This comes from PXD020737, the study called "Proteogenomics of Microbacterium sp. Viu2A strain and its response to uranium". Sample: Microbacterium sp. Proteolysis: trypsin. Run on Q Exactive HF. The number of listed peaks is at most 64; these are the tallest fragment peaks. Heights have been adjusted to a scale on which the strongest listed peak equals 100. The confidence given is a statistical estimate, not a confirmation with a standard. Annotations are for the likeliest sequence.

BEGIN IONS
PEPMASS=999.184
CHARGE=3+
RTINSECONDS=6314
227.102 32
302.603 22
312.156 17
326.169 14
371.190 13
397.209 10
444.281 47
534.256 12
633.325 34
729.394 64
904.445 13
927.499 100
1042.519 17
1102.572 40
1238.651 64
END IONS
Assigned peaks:
m/z 927.499: y9
m/z 729.394: y7
m/z 1238.651: y12
m/z 444.281: y4
m/z 1102.572: b10
m/z 633.325: b6
m/z 227.102: int(PE)
m/z 312.156: int(PVD)
m/z 1042.519: y10
m/z 326.169: int(PEV)
m/z 371.190: int(EQL)
m/z 397.209: int(PEVA)
Top candidate: VVYAEAVEQLPEVATGTPVDPTPGMPTVK
How sure: 90%
Elemental formula: C134H215N31O44S; Calculated monoisotopic mass: 2994.5260 Da; Share of listed intensity explained: 91%; Neutral mass: 2994.530 Da; Order not fixed by the main ion series: V1-A6, V7-L10, P11-T17, P18-V19, P21-T22, P23-M25, P26-K29